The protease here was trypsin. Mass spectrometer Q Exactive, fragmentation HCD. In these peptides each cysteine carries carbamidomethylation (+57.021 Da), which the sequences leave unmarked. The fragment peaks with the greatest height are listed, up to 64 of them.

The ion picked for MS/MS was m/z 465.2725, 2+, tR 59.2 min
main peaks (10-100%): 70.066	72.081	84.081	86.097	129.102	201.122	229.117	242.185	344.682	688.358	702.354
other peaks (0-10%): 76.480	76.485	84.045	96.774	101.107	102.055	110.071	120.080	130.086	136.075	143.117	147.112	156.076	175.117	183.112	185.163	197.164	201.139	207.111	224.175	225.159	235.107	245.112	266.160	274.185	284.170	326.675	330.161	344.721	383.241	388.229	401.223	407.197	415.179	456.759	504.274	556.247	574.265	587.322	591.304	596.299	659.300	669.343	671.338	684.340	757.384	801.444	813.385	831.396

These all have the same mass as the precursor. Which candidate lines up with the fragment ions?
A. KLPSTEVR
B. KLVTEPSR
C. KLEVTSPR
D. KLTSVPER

Select A (KLPSTEVR).

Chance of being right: 99%
Assignments: y1 = 175.12, y2 = 274.19, y4 = 504.27, y5 = 591.30, y6 = 688.36, y6++ = 344.68, y7 = 801.44, y7++ = 401.22, b2 = 242.19, b2-H2O = 224.18, b2-NH3 = 225.16, a1 = 101.11, prec-NH3++ = 456.76, internal EV-CO = 201.12, internal EV = 229.12, internal TEV = 330.16, internal PSTE = 415.18, P immonium = 70.07, V immonium = 72.08, E-H2O immonium = 84.05, K-NH3 immonium = 84.08, L/I immonium = 86.10, E immonium = 102.06